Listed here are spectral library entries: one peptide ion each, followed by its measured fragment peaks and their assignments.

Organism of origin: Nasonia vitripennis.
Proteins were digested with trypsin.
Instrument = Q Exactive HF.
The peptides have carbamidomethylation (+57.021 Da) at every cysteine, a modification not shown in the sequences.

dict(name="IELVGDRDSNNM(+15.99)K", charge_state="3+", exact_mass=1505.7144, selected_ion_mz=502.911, peaks={
    1035.425: (5, "y9-NH3"),
    988.444: (9, "y9-CH4SO"),
    971.430: 9,
    891.409: 5,
    857.408: 5,
    790.362: 19,
    758.403: 10,
    711.413: 36,
    697.320: (31, "y12²⁺"),
    677.285: 26,
    665.320: (33, "y12-CH4SO²⁺"),
    656.810: 11,
    656.320: 13,
    632.800: (45, "y11²⁺"),
    627.339: (9, "b6"),
    610.368: 18,
    600.800: (70, "y11-CH4SO²⁺"),
    592.288: 12,
    576.256: (19, "y10²⁺"),
    546.246: 18,
    544.259: (25, "y10-CH4SO²⁺"),
    526.727: (21, "y9²⁺"),
    511.297: 36,
    494.726: (13, "y9-CH4SO²⁺"),
    493.259: (23, "b9²⁺"),
    475.222: 6,
    429.214: 13,
    415.036: 31,
    397.253: 9,
    376.149: 15,
    373.209: 6,
    359.026: 15,
    357.173: 5,
    356.211: (15, "b3"),
    344.977: 6,
    299.062: 68,
    294.149: (6, "y2"),
    293.113: 5,
    284.171: 20,
    281.051: 5,
    276.158: 8,
    275.102: 5,
    266.159: 11,
    265.118: 46,
    247.108: 29,
    243.134: (80, "b2"),
    239.095: 10,
    215.139: (100, "a2"),
    201.124: 6,
    197.128: 12,
    187.144: 16,
    185.165: 21,
    175.119: 15,
    173.129: 19,
    167.055: 27,
    166.086: 9,
    149.044: 12,
    147.113: (43, "y1"),
    141.066: 10,
    136.075: 30,
    130.087: (22, "y1-NH3"),
    129.102: (57, "y1-H2O"),
    120.081: 8,
    110.072: 32
})
Chance of being right: 99%

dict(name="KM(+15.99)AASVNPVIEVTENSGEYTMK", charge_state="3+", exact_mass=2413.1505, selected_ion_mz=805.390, peaks={
    1502.667: 13,
    1500.670: (34, "y13"),
    1388.596: (28, "y12 M+1"),
    1387.589: (25, "y12"),
    1365.743: 31,
    1303.565: 9,
    1258.569: (20, "y11"),
    1198.612: 13,
    1197.627: 22,
    1161.503: 10,
    1159.491: (74, "y10"),
    1156.590: (12, "b11"),
    1143.473: 9,
    1070.464: 8,
    1058.446: (43, "y9"),
    1030.518: 10,
    1027.546: (27, "b10"),
    1023.456: 24,
    981.550: 27,
    945.963: 11,
    945.477: 29,
    929.401: (39, "y8"),
    921.433: 12,
    919.442: 22,
    915.468: 30,
    914.479: (54, "b9"),
    855.439: 10,
    832.437: 12,
    815.359: (24, "y7"),
    800.055: 23,
    799.740: 8,
    787.369: 10,
    742.368: 8,
    728.326: (10, "y6"),
    718.355: (100, "b7"),
    654.357: (9, "b7-CH4SO"),
    628.360: 13,
    604.307: (8, "b6"),
    542.259: (19, "y4"),
    514.278: (13, "b10²⁺"),
    458.248: 11,
    457.740: (24, "b9²⁺"),
    444.245: 14,
    443.743: 9,
    439.250: (9, "internal PVIE"),
    408.203: (26, "b8²⁺"),
    379.200: (9, "y3"),
    359.680: (11, "b7²⁺"),
    267.149: 7,
    244.165: 68,
    243.134: (26, "internal IE"),
    229.117: (7, "internal EV"),
    228.133: 6,
    226.154: 9,
    215.140: (7, "internal IE-CO"),
    213.160: (6, "internal VI"),
    212.103: (6, "internal NP"),
    201.123: (21, "internal VT"),
    197.128: (9, "internal PV"),
    175.118: 8,
    169.133: (25, "internal PV-CO")
})
Chance of being right: 99%

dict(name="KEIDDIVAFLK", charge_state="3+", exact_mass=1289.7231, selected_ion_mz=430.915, peaks={
    714.361: (25, "b6"),
    602.274: 15,
    601.393: 7,
    601.283: (54, "b5"),
    577.370: (34, "y5"),
    568.240: 15,
    552.299: 29,
    536.241: 26,
    502.769: 10,
    500.724: 10,
    498.340: 19,
    493.759: 13,
    486.255: (12, "b4"),
    478.301: (42, "y4"),
    463.742: 9,
    415.036: 14,
    407.266: (15, "y3"),
    407.204: 16,
    401.287: 9,
    371.229: (12, "b3"),
    361.025: 18,
    360.027: 29,
    359.028: 10,
    344.975: 20,
    318.179: (15, "internal VAF"),
    288.202: 20,
    284.197: (8, "internal IVA"),
    260.196: (28, "y2"),
    260.139: 12,
    249.673: 10,
    246.181: 39,
    240.133: (5, "b2-H2O"),
    233.164: 12,
    229.118: 9,
    219.113: 13,
    215.140: 8,
    210.950: 9,
    208.953: 14,
    201.123: 20,
    191.117: 9,
    189.087: 14,
    187.144: 8,
    187.086: 8,
    185.128: 18,
    175.118: 21,
    173.128: 12,
    171.112: 9,
    170.059: 16,
    161.092: 18,
    159.091: 16,
    157.133: 10,
    157.097: 5,
    147.112: (50, "y1"),
    143.118: 8,
    143.081: 11,
    136.075: 16,
    132.081: 5,
    130.086: (18, "y1-NH3"),
    129.102: (100, "y1-H2O"),
    120.081: (52, "imm(F)"),
    116.071: 16,
    110.071: 11,
    102.055: (8, "imm(E)"),
    98.984: 29
})
Chance of being right: 99%